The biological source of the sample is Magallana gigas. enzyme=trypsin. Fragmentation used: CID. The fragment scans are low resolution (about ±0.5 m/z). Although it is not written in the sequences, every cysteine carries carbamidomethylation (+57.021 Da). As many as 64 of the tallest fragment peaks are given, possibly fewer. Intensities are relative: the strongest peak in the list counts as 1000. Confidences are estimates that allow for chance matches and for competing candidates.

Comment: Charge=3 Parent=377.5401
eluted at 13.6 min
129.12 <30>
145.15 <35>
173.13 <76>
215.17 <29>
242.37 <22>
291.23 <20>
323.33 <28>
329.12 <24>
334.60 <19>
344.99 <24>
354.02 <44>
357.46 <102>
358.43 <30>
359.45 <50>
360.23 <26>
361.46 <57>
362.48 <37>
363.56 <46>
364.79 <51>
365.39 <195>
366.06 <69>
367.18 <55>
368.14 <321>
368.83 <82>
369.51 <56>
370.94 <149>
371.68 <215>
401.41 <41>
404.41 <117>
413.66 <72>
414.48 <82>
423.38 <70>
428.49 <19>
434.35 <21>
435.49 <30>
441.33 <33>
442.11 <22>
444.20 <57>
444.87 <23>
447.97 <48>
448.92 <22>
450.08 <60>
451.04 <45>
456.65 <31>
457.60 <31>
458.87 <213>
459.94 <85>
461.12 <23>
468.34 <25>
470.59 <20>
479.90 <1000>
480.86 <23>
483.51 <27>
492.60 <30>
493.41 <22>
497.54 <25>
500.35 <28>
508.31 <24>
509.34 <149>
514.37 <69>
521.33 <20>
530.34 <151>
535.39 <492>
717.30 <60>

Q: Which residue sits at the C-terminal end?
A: K, that is, lysine.

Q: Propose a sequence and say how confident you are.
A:
1. ATIKPEDAASK: 99%

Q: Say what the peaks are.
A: 717.30 is y7 | 479.90 is y9++ +IK | 530.34 is y10++ +T | 173.13 is b2 +AT | 145.15 is a2 | 371.68 is precursor-H2O+++

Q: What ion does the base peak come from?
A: m/z 479.90 is assigned as y9++, that is, the last 9 residues (IKPEDAASK), charge 2+.

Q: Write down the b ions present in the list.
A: b2.

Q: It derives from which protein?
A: Filamin-C (CGI_10003521, K1PW06), residues 1215 to 1225 (not unique: other genes encoding it, 1).